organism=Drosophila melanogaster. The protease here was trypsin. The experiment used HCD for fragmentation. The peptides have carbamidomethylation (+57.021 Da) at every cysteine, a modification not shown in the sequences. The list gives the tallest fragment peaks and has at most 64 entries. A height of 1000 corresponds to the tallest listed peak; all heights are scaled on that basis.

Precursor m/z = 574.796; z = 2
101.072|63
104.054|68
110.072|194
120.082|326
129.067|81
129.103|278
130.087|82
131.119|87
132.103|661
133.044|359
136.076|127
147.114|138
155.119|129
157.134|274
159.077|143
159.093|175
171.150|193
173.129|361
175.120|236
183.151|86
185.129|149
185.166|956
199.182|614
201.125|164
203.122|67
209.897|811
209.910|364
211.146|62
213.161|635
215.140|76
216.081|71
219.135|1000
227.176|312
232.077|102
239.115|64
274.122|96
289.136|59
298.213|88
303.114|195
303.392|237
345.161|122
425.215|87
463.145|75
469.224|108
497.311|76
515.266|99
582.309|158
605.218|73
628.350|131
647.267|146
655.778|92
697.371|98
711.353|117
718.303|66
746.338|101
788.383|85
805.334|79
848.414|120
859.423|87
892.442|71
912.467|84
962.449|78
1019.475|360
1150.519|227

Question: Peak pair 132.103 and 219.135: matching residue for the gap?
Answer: The gap is 87.032, which matches serine (S), residue mass 87.032.

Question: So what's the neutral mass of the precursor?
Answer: Neutral mass: 1147.577 Da; formula: (m/z − 1.00728) × 2.

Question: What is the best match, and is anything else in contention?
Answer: VILGGGMCAASL [very strong, 99%]

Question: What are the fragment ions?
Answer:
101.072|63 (n/a)
104.054|68 (immonium M)
110.072|194 (n/a)
120.082|326 (n/a)
129.067|81 (n/a)
129.103|278 (n/a)
130.087|82 (n/a)
131.119|87 (n/a)
132.103|661 (y1)
133.044|359 (immonium C(cam))
136.076|127 (n/a)
147.114|138 (n/a)
155.119|129 (n/a)
157.134|274 (n/a)
159.077|143 (n/a)
159.093|175 (n/a)
171.150|193 (n/a)
173.129|361 (n/a)
175.120|236 (n/a)
183.151|86 (n/a)
185.129|149 (n/a)
185.166|956 (a2)
199.182|614 (n/a)
201.125|164 (y2-H2O)
203.122|67 (n/a)
209.897|811 (n/a)
209.910|364 (n/a)
211.146|62 (n/a)
213.161|635 (b2)
215.140|76 (n/a)
216.081|71 (n/a)
219.135|1000 (y2)
227.176|312 (n/a)
232.077|102 (n/a)
239.115|64 (n/a)
274.122|96 (n/a)
289.136|59 (n/a)
298.213|88 (n/a)
303.114|195 (internal-CAA)
303.392|237 (n/a)
345.161|122 (n/a)
425.215|87 (n/a)
463.145|75 (n/a)
469.224|108 (n/a)
497.311|76 (b6)
515.266|99 (n/a)
582.309|158 (n/a)
605.218|73 (n/a)
628.350|131 (b7)
647.267|146 (n/a)
655.778|92 (n/a)
697.371|98 (n/a)
711.353|117 (n/a)
718.303|66 (n/a)
746.338|101 (n/a)
788.383|85 (b8)
805.334|79 (y9-H2O)
848.414|120 (n/a)
859.423|87 (b9)
892.442|71 (n/a)
912.467|84 (n/a)
962.449|78 (n/a)
1019.475|360 (n/a)
1150.519|227 (n/a)